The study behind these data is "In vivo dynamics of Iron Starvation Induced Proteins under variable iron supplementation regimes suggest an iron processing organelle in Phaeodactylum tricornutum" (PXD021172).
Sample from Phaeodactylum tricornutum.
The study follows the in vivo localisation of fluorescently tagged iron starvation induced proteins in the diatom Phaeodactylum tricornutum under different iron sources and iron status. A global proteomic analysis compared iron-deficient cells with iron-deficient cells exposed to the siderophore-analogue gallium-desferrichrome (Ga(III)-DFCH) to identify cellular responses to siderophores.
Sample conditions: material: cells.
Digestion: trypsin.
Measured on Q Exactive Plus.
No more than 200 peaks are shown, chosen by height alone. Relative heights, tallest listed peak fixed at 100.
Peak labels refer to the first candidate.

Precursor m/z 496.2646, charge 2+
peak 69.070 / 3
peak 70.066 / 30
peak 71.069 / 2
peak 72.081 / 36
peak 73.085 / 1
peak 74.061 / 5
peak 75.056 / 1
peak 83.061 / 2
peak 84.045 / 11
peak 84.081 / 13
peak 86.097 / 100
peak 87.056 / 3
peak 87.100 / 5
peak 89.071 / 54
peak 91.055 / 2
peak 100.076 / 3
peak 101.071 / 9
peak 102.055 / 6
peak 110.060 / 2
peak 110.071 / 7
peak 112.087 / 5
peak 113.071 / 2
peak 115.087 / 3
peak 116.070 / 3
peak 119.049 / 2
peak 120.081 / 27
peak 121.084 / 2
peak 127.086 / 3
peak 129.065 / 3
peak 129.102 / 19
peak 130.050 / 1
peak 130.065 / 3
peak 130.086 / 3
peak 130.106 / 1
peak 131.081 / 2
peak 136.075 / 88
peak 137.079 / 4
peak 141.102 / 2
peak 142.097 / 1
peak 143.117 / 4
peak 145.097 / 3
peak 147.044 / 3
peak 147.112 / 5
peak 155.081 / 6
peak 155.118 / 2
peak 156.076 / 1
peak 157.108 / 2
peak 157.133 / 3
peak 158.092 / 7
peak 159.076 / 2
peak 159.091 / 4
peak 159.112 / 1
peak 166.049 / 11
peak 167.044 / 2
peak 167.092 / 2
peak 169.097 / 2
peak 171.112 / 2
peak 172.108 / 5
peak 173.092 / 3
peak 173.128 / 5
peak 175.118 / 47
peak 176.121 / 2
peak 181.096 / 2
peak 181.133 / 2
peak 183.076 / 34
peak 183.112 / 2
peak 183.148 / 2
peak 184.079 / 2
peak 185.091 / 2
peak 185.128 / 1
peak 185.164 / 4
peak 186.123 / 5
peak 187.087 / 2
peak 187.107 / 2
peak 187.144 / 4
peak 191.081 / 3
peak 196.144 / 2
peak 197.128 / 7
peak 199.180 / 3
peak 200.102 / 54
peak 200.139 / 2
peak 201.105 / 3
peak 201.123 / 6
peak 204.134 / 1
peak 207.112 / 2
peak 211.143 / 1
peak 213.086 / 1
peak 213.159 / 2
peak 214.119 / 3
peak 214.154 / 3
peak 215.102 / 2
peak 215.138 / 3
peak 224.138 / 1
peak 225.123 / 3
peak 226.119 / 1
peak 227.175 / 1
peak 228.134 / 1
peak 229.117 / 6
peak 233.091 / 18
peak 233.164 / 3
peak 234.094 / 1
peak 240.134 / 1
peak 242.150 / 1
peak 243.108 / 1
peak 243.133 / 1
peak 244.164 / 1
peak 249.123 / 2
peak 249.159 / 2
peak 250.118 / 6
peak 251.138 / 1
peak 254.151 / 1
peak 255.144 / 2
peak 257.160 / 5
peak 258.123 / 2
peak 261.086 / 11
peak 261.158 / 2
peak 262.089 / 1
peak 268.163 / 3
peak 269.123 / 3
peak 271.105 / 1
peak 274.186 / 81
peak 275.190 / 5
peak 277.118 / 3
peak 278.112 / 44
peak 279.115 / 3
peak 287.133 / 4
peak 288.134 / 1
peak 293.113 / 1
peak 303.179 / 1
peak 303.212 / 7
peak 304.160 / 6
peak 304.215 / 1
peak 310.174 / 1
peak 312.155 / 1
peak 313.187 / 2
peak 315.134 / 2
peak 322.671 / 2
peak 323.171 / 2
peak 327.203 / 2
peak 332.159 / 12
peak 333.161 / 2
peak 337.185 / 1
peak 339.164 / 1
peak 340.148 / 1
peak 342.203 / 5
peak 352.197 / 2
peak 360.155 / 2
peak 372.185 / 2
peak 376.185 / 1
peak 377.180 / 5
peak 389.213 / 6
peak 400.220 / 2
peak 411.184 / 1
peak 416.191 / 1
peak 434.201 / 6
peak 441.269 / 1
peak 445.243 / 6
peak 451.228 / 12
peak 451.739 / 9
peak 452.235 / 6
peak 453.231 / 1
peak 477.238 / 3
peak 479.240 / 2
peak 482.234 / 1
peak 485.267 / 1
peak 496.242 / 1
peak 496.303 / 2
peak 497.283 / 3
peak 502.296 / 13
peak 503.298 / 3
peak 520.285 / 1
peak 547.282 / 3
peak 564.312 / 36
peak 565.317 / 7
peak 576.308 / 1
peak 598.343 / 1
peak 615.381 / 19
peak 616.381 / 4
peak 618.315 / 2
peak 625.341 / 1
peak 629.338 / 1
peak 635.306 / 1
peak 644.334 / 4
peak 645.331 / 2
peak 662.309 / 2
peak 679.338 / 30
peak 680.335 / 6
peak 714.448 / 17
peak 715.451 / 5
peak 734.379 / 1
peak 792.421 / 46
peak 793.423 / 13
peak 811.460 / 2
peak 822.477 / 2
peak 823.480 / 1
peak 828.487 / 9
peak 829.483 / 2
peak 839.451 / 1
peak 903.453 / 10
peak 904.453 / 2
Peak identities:
175.118  y1
304.160  y2
451.228  y3
564.312  y4
679.338  y5
792.421  y6
200.102  b2
313.187  b3
157.108  y1-H2O
158.092  y1-NH3
287.133  y2-NH3
434.201  y3-NH3
547.282  y4-NH3
662.309  y5-NH3
903.453  y7-NH3
451.739  y7-H2O²⁺
183.076  b2-NH3
411.184  b4-NH3
172.108  a2
342.203  int(LDL)
376.185  int(DLF)
84.045  Imm-E-H2O
86.097  Imm-L/I
101.071  Imm-Q
102.055  Imm-E
112.087  Imm-R-NH3
120.081  Imm-F
87.100  Imm-L/I M+1
121.084  Imm-F M+1
176.121  y1 M+1
184.079  b2-NH3 M+1
201.105  b2 M+1
288.134  y2-NH3 M+1
452.235  y3 M+1
565.317  y4 M+1
793.423  y6 M+1
904.453  y7-NH3 M+1
Interpretation: AQLDLFER [confident, 99%]
PTMs: none; Bond coverage: 6 of 7; Protein match: Uncharacterized protein (PTTT1_LOCUS3118, A0A8J9TDB0)